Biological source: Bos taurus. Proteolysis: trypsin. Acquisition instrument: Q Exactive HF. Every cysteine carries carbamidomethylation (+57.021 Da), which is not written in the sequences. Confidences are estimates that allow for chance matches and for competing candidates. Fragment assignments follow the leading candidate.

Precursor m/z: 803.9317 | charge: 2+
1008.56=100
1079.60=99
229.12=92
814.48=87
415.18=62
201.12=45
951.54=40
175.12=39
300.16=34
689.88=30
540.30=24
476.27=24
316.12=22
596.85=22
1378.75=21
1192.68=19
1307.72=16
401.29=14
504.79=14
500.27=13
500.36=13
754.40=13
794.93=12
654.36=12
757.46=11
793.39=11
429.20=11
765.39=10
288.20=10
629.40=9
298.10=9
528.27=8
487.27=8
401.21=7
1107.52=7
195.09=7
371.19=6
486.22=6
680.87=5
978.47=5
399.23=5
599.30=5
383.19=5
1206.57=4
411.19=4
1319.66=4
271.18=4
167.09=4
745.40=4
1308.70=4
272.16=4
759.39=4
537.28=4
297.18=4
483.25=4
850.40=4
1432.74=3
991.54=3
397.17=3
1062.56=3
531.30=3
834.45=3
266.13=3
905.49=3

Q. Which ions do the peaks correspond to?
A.
* 175.12 = y1
* 288.20 = y2
* 401.29 = y3
* 500.36 = y4
* 629.40 = y5
* 757.46 = y6
* 814.48 = y7
* 951.54 = y8
* 476.27 = y8^2+
* 1008.56 = y9
* 504.79 = y9^2+
* 1079.60 = y10
* 540.30 = y10^2+
* 1192.68 = y11
* 596.85 = y11^2+
* 1307.72 = y12
* 654.36 = y12^2+
* 1378.75 = y13
* 689.88 = y13^2+
* 754.40 = y14^2+
* 229.12 = b2
* 300.16 = b3
* 415.18 = b4
* 528.27 = b5
* 599.30 = b6
* 793.39 = b8
* 850.40 = b9
* 978.47 = b10
* 1107.52 = b11
* 1206.57 = b12
* 1319.66 = b13
* 1432.74 = b14
* 271.18 = y2-NH3
* 991.54 = y9-NH3
* 1062.56 = y10-NH3
* 531.30 = y10-H2O^2+
* 680.87 = y13-H2O^2+
* 745.40 = y14-H2O^2+
* 397.17 = b4-H2O
* 201.12 = a2
* 272.16 = a3
* 500.27 = a5
* 765.39 = a8
* 794.93 = precursor-H2O^2+
* 167.09 = int. GH-CO
* 195.09 = int. GH
* 266.13 = int. AGH
* 298.10 = int. EAD-H2O
* 316.12 = int. EAD
* 371.19 = int. ADIA
* 429.20 = int. EADI

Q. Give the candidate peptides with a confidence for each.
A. VEADIAGHGQEVLIR
Probability correct: 0.99

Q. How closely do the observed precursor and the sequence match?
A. Theoretical m/z = 803.9310, thus error = +0.9 ppm.

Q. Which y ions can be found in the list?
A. y1, y2, y3, y4, y5, y6, y7, y8, y9, y10, y11, y12, y13 and y14.

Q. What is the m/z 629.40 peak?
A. That's y5 at m/z 629.40, in other words the last 5 residues (EVLIR), charge 1+.